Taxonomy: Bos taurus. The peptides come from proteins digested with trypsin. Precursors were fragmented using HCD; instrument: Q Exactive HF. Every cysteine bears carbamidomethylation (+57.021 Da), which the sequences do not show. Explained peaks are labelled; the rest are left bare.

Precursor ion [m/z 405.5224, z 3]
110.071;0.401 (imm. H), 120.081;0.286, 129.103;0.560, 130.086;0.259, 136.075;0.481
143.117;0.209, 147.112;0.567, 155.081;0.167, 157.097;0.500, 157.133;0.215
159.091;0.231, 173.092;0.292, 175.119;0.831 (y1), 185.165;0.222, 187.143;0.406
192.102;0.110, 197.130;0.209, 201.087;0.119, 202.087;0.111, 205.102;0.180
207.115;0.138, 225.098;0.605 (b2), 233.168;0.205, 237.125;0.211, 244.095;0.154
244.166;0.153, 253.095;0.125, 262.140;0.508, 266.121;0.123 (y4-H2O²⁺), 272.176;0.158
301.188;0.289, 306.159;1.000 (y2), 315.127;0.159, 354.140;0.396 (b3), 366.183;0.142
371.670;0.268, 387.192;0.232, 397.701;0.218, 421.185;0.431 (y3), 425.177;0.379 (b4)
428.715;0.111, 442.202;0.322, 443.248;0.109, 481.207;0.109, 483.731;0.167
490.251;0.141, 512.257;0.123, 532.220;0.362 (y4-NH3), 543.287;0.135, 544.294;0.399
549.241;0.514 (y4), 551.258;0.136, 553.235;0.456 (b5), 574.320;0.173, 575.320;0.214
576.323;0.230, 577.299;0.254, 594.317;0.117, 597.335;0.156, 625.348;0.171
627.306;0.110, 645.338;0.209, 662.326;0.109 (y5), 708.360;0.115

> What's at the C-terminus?
The residue is arginine (R).

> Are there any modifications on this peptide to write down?
No modifications to list.

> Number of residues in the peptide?
10 residues in total.

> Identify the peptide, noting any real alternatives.
SHEAQIQDMR (very high)